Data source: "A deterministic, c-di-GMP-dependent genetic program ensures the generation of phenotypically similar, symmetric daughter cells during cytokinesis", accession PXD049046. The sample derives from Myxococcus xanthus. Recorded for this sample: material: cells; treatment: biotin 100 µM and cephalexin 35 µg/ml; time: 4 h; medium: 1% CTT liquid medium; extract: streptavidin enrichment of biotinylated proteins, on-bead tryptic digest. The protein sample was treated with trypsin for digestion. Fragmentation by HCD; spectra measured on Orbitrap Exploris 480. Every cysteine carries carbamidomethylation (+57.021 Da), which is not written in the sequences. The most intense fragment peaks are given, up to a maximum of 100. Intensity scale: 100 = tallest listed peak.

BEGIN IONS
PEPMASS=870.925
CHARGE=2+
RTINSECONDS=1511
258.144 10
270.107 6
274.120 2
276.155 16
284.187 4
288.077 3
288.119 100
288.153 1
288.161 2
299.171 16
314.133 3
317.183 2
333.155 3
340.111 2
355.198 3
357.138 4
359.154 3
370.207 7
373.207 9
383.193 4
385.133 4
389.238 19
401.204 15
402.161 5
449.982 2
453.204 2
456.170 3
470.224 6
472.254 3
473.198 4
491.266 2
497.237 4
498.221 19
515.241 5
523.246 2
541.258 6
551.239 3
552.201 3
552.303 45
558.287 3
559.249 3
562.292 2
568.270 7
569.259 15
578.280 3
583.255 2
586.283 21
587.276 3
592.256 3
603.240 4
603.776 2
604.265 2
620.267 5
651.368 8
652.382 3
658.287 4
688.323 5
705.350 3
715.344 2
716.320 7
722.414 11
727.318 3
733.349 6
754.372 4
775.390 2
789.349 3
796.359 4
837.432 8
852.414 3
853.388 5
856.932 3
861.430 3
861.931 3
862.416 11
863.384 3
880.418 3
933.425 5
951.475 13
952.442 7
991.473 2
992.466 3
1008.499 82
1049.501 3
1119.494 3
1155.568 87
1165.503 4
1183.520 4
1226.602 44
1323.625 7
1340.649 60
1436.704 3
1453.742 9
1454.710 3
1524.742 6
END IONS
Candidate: SEALNAFGNDAVYIEK, probability 99%
PTMs: none | Elemental formula: C77H117N19O27 | Cleavages seen: 13 of 15 | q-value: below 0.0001 | Precursor neutral mass: 1739.835 Da
Matched peaks: 288.119 b3, 1155.568 y10, 1008.499 y9, 1340.649 y12, 552.303 y4, 1226.602 y11, 586.283 b6, 498.221 b5-NH3, 389.238 y3, 276.155 y2, 299.171 int. ALN, 569.259 b6-NH3, 401.204 b4, 951.475 y8, 722.414 y6, 862.416 parent-NH3++, 258.144 y2-H2O, 1453.742 y13, 373.207 a4, 651.368 y5, 837.432 y7, 370.207 int. ALNA, 1323.625 y12-NH3, 568.270 b6-H2O, 716.320 b7-NH3, 270.107 b3-H2O, 733.349 b7, 1524.742 y14, 515.241 b5, 754.372 y14-NH3++, 383.193 b4-H2O, 497.237 b5-H2O, 333.155 int. NAF, 861.931 parent-H2O++, 578.280 y10++, 558.287 a6, 1436.704 y13-NH3, 991.473 y9-NH3, 715.344 b7-H2O